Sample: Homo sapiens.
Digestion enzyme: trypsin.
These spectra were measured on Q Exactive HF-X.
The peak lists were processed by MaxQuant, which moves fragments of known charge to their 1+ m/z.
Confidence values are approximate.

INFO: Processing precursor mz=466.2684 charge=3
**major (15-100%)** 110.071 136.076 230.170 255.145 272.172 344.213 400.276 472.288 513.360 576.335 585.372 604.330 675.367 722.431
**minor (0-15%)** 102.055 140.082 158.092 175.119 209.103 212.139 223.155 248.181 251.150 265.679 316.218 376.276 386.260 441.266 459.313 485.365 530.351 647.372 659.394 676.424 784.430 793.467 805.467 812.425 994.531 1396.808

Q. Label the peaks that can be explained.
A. 175.119 [y1 +R], 272.172 [y2 +P], 472.288 [y4 +SI], 585.372 [y5 +I], 722.431 [y6 +H], 793.467 [y7 +A], 344.213 [b1 +(tmt)-N], 441.266 [b2 +P], 604.330 [b3 +Y], 675.367 [b4 +A], 812.425 [b5 +H], 158.092 [y1-NH3], 255.145 [y2-NH3], 994.531 [b7-H2O], 316.218 [a1], 576.335 [a3], 647.372 [a4], 784.430 [a5], 209.103 [int. AH], 223.155 [int. HI-CO], 251.150 [int. HI], 110.071 [H immonium], 136.076 [Y immonium], 230.170 [cleaved tag]

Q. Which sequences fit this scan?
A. (tmt)-NPYAHISIPR (99%)

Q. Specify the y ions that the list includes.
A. y1, y2, y4, y5, y6 and y7.

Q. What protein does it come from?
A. Cysteine-rich tail protein 1 (CYSRT1, A8MQ03), residues 10 to 19.

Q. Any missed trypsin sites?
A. No missed sites.